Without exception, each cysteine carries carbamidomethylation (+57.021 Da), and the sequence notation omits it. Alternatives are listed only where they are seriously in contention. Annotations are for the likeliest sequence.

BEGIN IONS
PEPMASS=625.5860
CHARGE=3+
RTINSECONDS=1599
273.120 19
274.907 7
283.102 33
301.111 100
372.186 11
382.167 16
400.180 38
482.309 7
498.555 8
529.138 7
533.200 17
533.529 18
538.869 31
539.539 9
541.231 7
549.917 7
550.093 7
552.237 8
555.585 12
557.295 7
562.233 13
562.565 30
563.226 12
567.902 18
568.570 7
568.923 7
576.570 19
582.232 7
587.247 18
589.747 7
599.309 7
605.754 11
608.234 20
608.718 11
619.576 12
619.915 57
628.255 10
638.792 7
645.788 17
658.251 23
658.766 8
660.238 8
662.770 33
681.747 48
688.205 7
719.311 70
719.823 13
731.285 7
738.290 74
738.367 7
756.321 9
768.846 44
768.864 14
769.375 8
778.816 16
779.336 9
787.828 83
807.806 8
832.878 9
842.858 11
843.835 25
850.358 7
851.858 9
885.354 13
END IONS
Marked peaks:
| m/z | ion |
|---|---|
| 628.26 | y5 |
| 541.23 | y9²⁺ |
| 681.75 | y11²⁺ +NE(ca) |
| 738.29 | y12²⁺ +I |
| 787.83 | y13²⁺ +V |
| 851.86 | y14²⁺ +Q |
| 587.25 | y15³⁺ +G |
| 301.11 | b3 +DGQ |
| 400.18 | b4 +V |
| 807.81 | b14²⁺ |
| 778.82 | y13-H2O²⁺ |
| 842.86 | y14-H2O²⁺ |
| 283.10 | b3-H2O |
| 382.17 | b4-H2O |
| 273.12 | a3 |
| 372.19 | a4 |
| 619.58 | precursor-H2O³⁺ |
| 619.92 | precursor-NH3³⁺ |
Proposed sequence: DGQVINETSQHHDDLE with a calcium ion in place of two protons (+37.947 Da); the site is not settled [possible, 40%]; else something unlisted [possible, 60%]

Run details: Sample origin: Homo sapiens. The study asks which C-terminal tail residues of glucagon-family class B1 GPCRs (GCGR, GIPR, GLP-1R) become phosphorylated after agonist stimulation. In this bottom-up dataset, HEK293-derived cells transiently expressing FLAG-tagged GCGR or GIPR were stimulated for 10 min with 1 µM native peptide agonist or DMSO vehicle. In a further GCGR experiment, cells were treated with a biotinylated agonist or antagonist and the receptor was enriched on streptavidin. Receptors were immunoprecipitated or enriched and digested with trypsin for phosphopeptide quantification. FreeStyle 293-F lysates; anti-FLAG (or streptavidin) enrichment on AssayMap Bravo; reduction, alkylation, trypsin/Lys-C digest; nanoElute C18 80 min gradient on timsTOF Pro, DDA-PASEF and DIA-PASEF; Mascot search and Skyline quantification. The proteins had been digested by trypsin.